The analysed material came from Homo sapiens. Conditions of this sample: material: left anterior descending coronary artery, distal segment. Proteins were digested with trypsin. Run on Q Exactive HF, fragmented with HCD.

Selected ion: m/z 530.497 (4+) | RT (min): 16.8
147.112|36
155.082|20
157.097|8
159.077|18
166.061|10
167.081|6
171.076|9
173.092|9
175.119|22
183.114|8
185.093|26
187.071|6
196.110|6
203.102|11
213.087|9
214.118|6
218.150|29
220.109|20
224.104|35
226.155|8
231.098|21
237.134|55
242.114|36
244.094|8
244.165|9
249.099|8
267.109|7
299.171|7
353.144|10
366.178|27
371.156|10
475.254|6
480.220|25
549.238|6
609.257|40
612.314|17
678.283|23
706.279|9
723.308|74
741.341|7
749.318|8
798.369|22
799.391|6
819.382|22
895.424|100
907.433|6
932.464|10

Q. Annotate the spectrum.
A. y1 +K (147.112), y2 +A (218.150), y4 +QE (475.254), y5 +H (612.314), y6 +E (741.341), y7 +G (798.369), y8 +P (895.424), b2 +VH (237.134), b3 +E (366.178), b4 +N (480.220), b5 +E (609.257), b6 +N (723.308), b6-NH3 (706.279), int PG (155.082), int GT (159.077), int TT-H2O (185.093), int GE (187.071), int TT (203.102), int TE-H2O (213.087), int TE (231.098), int EN (244.094), int HE-H2O (249.099), int HE (267.109), int PGEHQ (549.238), int PGEHQE (678.283)

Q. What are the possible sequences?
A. VHENENIGTTEPGEHQEAK
Probability correct: 99%

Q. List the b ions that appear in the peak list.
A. b2, b3, b4, b5 and b6.